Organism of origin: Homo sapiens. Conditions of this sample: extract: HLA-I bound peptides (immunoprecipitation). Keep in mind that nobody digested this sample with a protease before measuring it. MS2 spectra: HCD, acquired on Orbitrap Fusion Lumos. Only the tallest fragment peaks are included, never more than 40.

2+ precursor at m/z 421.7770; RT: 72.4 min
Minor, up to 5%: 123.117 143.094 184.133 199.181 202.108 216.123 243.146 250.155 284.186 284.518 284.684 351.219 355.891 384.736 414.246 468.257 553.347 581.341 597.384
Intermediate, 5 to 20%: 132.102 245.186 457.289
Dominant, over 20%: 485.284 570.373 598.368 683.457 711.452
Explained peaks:
| m/z | ion |
|---|---|
| 132.102 | y1 |
| 245.186 | y2 |
| 414.246 | b4 |
| 485.284 | b5 |
| 243.146 | b5^2 |
| 598.368 | b6 |
| 711.452 | b7 |
| 468.257 | b5-NH3 |
| 581.341 | b6-NH3 |
| 457.289 | a5 |
| 570.373 | a6 |
| 683.457 | a7 |
Best candidate: RSLGALLL [55%]; or REKAILL [35%]; or VRASAIII [5%]
The fragments do not clearly separate these candidates.
Measured neutral mass: 841.539 Da